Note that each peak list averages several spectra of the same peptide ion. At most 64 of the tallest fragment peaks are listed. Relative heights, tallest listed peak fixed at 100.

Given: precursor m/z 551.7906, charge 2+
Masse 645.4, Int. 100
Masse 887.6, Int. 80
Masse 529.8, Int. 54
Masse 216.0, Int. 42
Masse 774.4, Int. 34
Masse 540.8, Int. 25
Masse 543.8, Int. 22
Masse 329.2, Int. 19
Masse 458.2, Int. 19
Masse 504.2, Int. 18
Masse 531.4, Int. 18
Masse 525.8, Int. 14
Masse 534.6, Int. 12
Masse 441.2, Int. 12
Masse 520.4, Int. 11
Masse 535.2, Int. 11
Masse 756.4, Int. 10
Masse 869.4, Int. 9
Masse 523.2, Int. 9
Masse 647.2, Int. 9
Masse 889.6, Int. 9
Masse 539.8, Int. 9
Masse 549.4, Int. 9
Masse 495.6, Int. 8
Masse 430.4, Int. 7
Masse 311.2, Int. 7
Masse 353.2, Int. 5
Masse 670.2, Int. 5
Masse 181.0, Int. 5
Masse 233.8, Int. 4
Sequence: SQLEPNSLSK
Reliability: confident
Could also be: nothing close
Calculated monoisotopic mass: 1101.5666 Da; Matched intensity: 57%; Protein: Microsomal triglyceride transfer protein large subunit (mttp, A0A0R4IVV0); Organism: Danio rerio; Residues the ladder does not order: S1-Q2, P5-S7, S9-K10
Annotated peaks:
645.4	y6
774.4	y7
887.6	y8
216.0	b2
329.2	b3
458.2	b4
756.4	b7
869.4	b8
311.2	b3-H2O
441.2	b4-NH3
430.4	a4

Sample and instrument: Species: Danio rerio. Peptides were fragmented with CID. Fragment tolerance: 0.5 m/z.